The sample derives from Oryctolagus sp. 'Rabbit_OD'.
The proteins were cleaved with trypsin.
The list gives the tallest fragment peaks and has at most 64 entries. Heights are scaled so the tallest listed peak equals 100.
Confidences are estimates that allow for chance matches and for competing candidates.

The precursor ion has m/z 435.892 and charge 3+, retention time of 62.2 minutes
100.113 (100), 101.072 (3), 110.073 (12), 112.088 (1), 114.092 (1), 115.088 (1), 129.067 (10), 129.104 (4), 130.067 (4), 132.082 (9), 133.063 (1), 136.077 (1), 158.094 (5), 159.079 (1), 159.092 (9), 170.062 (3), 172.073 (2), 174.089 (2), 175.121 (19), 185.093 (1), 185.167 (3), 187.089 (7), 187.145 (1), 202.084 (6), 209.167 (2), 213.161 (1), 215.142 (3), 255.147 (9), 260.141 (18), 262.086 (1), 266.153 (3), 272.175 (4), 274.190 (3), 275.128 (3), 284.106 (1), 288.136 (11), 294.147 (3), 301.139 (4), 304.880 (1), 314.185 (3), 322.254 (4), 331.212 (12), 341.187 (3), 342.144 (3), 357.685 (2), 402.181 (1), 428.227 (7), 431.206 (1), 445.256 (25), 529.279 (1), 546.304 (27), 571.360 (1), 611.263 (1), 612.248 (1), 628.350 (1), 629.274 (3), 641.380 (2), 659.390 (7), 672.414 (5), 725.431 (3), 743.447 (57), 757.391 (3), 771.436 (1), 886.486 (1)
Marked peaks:
112.088  imm(R-NH3)
158.094  y1-NH3
159.092  imm(W)
175.121  y1
260.141  a2
274.190  y2
288.136  b2
314.185  y3-NH3
331.212  y3
402.181  b3
428.227  y4-NH3
445.256  y4
529.279  y5-NH3
546.304  y5
629.274  b6-H2O
641.380  y6-H2O
659.390  y6
886.486  y9-H2O
Proposed sequence: TWNSGTLTNGVR
ID confidence: very strong
Chemical formula: C55H88N18O19
Theoretical neutral mass: 1304.6473 Da
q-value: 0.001
Measured neutral mass: 1304.654 Da
Cleavage: one end was not made by the enzyme